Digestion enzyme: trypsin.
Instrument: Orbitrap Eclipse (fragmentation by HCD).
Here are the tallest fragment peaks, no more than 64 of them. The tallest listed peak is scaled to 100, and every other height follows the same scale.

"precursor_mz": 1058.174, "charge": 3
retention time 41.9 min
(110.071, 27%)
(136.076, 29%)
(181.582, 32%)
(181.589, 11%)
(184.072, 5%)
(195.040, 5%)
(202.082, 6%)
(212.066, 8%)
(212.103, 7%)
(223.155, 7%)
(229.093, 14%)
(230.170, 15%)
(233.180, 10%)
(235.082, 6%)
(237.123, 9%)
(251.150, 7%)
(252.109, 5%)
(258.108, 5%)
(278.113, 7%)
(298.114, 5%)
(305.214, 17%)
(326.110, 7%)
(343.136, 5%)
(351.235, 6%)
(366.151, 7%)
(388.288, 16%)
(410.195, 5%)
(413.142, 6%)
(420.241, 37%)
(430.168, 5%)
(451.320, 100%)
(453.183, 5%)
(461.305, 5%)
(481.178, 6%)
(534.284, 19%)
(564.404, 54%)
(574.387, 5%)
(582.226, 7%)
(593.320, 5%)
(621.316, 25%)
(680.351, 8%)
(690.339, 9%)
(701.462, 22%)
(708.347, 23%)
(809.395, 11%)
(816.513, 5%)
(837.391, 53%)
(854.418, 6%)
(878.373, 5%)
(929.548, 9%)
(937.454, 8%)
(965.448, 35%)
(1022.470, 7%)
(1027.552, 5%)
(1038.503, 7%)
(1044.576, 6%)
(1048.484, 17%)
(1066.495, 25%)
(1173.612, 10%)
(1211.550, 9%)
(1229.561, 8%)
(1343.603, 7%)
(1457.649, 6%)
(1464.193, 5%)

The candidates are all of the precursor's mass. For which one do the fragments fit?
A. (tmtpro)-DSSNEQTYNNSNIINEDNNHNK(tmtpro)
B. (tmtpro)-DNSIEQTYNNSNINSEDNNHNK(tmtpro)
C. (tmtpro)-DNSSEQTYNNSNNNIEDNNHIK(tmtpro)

C; (tmtpro)-DNSSEQTYNNSNNNIEDNNHIK(tmtpro).

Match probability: 99%
Labelled peaks: 110.071 = imm. H; 136.076 = imm. Y; 184.072 = int NS-H2O; 202.082 = int NS; 223.155 = int HI-CO; 229.093 = int NN; 251.150 = int HI; 252.109 = int NH; 258.108 = int EQ; 278.113 = int YN; 305.214 = whole tag; 343.136 = int NNN; 351.235 = y3++; 366.151 = int NNH; 420.241 = b1; 430.168 = int NNSN; 451.320 = y1; 481.178 = int DNNH; 534.284 = b2; 564.404 = y2; 593.320 = a3; 621.316 = b3; 680.351 = a4; 690.339 = b4-H2O; 701.462 = y3; 708.347 = b4; 809.395 = a5; 837.391 = b5; 929.548 = y5; 937.454 = a6; 965.448 = b6; 1027.552 = y6-NH3; 1038.503 = a7; 1044.576 = y6; 1048.484 = b7-H2O; 1066.495 = b7; 1173.612 = y7; 1211.550 = b8-H2O; 1229.561 = b8; 1343.603 = b9; 1457.649 = b10